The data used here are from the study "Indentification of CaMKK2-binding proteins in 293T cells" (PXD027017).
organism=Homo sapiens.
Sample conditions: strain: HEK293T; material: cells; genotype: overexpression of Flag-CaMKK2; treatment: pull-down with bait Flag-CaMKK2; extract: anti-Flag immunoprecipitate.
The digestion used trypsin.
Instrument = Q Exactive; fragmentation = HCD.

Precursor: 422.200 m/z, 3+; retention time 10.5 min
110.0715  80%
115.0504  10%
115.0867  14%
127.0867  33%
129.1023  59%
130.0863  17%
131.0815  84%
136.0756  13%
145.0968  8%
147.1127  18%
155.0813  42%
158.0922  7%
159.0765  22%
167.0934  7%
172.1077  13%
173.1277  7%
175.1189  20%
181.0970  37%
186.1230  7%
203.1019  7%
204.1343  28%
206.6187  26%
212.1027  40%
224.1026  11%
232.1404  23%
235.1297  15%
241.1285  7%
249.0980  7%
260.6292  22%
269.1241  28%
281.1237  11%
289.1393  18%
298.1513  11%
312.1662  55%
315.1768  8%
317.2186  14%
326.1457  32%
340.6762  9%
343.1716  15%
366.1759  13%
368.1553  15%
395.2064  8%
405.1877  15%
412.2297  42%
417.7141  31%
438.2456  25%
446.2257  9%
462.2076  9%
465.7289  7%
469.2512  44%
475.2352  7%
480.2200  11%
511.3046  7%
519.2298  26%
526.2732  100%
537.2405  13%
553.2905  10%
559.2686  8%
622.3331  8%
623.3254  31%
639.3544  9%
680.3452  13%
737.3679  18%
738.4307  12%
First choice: unidentified
Measured neutral mass: 1263.578 Da